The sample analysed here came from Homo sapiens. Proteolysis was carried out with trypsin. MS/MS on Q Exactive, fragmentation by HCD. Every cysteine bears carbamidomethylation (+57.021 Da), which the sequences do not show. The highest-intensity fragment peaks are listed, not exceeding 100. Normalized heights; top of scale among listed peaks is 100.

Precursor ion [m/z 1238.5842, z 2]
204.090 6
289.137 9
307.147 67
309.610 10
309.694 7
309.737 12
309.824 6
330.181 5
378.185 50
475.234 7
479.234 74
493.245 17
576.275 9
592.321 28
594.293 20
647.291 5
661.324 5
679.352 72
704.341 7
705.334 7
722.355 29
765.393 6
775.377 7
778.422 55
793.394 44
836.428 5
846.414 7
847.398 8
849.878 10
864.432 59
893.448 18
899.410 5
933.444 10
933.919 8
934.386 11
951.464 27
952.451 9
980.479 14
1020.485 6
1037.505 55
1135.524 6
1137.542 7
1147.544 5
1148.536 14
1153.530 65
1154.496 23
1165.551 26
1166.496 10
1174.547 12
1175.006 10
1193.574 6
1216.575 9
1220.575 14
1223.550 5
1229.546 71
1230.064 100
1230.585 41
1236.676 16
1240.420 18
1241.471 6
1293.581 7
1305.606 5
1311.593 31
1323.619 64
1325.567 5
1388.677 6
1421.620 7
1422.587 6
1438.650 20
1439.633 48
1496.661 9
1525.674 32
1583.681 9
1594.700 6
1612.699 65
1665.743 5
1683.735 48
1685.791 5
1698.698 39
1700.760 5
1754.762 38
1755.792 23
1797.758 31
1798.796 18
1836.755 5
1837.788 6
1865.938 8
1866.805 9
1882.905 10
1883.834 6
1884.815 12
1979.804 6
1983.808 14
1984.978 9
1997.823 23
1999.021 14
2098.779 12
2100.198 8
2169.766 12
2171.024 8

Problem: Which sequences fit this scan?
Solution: KGGSYTQAASSDSAQGSDVSLTACK (99%)

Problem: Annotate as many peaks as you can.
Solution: 289.137 (y2-H2O), 307.147 (y2), 330.181 (b4), 378.185 (y3), 475.234 (b5-H2O), 479.234 (y4), 493.245 (b5), 576.275 (b6-H2O), 592.321 (y5), 594.293 (b6), 647.291 (b14-H2O^2), 661.324 (y6-H2O), 679.352 (y6), 704.341 (b7-H2O), 705.334 (b7-NH3), 722.355 (b7), 765.393 (a8), 775.377 (b8-H2O), 778.422 (y7), 793.394 (b8), 836.428 (a9), 846.414 (b9-H2O), 847.398 (b9-NH3), 849.878 (b18^2), 864.432 (b9), 893.448 (y8), 899.410 (b19^2), 933.444 (b10-H2O), 933.919 (b20-H2O^2), 934.386 (b20-NH3^2), 951.464 (b10), 980.479 (y9), 1020.485 (b11-H2O), 1037.505 (y10), 1135.524 (b12-H2O), 1147.544 (y11-H2O), 1148.536 (y11-NH3), 1153.530 (b12), 1165.551 (y11), 1174.547 (y24^2), 1223.550 (b13-NH3), 1229.546 (precursor-H2O^2), 1230.064 (precursor-NH3^2), 1293.581 (b14-H2O), 1305.606 (y13-H2O), 1311.593 (b14), 1323.619 (y13), 1421.620 (b15-H2O), 1438.650 (y14), 1439.633 (b15), 1496.661 (b16), 1525.674 (y15), 1583.681 (b17), 1594.700 (y16-H2O), 1612.699 (y16), 1665.743 (y17-H2O), 1683.735 (y17), 1698.698 (b18), 1754.762 (y18), 1866.805 (b20-H2O), 1884.815 (b20)

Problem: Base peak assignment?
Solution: m/z 1230.064 is precursor-NH3^2: the whole peptide after loss of ammonia.

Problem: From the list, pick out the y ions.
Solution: y2, y3, y4, y5, y6, y7, y8, y9, y10, y11, y13, y14, y15, y16, y17, y18 and y24.